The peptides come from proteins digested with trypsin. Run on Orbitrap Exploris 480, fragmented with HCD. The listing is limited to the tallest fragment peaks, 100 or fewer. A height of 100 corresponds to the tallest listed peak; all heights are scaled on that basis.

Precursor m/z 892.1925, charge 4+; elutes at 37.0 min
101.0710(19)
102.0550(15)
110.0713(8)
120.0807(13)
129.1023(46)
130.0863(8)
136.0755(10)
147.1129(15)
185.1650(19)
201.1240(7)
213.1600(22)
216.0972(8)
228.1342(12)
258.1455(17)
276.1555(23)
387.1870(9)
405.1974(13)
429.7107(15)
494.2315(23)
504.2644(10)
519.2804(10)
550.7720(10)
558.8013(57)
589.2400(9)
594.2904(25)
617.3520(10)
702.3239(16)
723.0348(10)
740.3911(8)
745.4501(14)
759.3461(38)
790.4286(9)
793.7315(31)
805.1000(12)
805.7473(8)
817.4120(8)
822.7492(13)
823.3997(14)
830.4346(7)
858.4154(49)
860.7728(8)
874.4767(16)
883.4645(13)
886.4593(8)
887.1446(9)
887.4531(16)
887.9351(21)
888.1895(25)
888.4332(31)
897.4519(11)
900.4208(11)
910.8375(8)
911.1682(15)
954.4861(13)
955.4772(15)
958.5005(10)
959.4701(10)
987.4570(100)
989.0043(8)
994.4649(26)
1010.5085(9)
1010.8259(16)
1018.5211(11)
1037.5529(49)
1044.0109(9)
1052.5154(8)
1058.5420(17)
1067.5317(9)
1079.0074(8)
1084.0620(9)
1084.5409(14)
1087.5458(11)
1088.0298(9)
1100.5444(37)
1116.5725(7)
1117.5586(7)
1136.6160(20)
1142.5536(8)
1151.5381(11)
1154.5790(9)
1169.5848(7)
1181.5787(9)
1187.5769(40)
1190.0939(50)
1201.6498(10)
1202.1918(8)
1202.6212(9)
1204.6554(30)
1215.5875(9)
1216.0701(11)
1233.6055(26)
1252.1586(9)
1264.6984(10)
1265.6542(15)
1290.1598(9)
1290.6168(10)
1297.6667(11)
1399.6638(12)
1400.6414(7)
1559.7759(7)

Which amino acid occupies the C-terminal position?
It is lysine (K).

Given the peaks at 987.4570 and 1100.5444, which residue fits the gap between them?
Spacing 113.0874 -> leucine or isoleucine (L/I), residue mass 113.0841.

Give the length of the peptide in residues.
Residue count: 31.

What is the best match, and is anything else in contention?
ARCEELGVEISPDMKDVDVSQQVYEKLVEEK (prob. 0.99)

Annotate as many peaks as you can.
* 987.4570 = b9+
* 1190.0939 = y20++
* 1037.5529 = y8+
* 858.4154 = b8+
* 129.1023 = y1-H2O+
* 1187.5769 = b11+
* 759.3461 = b7+
* 1100.5444 = b10+
* 888.4332 = precursor-NH3++++ M+2
* 793.7315 = y20+++
* 1233.6055 = y21++
* 994.4649 = b18++
* 888.1895 = precursor-NH3++++ M+1
* 594.2904 = b11++
* 276.1555 = y2+
* 494.2315 = b9++
* 213.1600 = int. LV
* 887.9351 = precursor-NH3++++
* 1136.6160 = y9+
* 101.0710 = immonium Q
* 185.1650 = int. LV-CO
* 258.1455 = y2-H2O+
* 702.3239 = b6+
* 874.4767 = y7+
* 147.1129 = y1+
* 955.4772 = y25+++
* 429.7107 = b8++
* 102.0550 = immonium E
* 745.4501 = y6+
* 954.4861 = y16++
* 822.7492 = y21+++
* 405.1974 = y3+
* 228.1342 = int. QV
* 1399.6638 = b13+
* 1151.5381 = b21++
* 1018.5211 = y17++
* 723.0348 = y18+++
* 519.2804 = y8++
* 136.0755 = immonium Y
* 617.3520 = y5+
* 504.2644 = y4+
* 550.7720 = b10++
* 1264.6984 = y10+
* 1084.0620 = y18++
* 1181.5787 = y20-NH3++
* 1044.0109 = b19++
* 387.1870 = y3-H2O+
* 1215.5875 = b22++
* 589.2400 = b5+
* 1290.1598 = y22++
* 130.0863 = y1-NH3+
* 216.0972 = int. SQ
* 740.3911 = y12++
* 1079.0074 = b20-NH3++
* 201.1240 = int. IS

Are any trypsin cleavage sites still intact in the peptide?
Count: 3. Location: after R2, K15 and K26.

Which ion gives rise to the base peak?
m/z 987.4570 = b9+; the first 9 residues (ARCEELGVE), charge 1+.

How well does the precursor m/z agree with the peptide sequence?
That is an error of +2.3 ppm, since the calculated m/z is 892.1905.